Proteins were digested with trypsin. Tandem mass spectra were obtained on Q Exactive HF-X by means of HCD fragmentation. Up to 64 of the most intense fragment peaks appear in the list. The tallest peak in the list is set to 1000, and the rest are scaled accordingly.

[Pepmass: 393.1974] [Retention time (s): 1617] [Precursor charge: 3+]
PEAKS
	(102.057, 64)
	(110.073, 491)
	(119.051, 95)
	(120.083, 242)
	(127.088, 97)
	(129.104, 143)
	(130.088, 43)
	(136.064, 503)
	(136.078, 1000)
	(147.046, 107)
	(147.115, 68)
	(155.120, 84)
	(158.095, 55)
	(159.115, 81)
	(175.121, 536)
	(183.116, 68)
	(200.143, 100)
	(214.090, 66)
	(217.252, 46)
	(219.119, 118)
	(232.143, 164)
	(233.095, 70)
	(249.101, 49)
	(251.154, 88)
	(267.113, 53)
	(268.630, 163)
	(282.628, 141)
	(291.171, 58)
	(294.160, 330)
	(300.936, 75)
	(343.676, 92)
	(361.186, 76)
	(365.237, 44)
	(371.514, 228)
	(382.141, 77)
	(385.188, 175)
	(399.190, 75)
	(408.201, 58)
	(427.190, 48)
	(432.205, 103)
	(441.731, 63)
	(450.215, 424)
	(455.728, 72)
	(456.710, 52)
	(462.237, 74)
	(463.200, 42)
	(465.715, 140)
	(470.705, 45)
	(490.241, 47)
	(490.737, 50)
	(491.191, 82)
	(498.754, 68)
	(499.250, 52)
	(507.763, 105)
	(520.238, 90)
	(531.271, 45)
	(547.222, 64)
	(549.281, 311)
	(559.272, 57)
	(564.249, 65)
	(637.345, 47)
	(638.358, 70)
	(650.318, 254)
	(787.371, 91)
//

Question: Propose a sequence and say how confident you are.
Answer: YNLHTSTEGR
How sure: very strong, 99%
Competing matches: none in contention

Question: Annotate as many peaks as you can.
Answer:
* 102.057 = immonium E
* 110.073 = immonium H
* 136.078 = immonium Y
* 158.095 = y1-17
* 175.121 = y1
* 232.143 = y2
* 361.186 = y3
* 385.188 = y7-18^2
* 441.731 = y8-18^2
* 462.237 = y4
* 498.754 = y9-18^2
* 499.250 = y9-17^2
* 507.763 = y9^2
* 650.318 = y6

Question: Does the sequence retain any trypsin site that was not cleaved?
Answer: No missed cleavages.

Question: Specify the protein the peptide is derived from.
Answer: LacI family DNA-binding transcriptional regulator (RAK27_02820, A0AAW9JPS0, Carnobacterium maltaromaticum), residues 213 to 222.

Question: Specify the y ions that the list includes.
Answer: y1, y2, y3, y4, y6 and y9.

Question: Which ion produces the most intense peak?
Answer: The peak at m/z 136.078 is the ion immonium Y, which here means the immonium ion of tyrosine.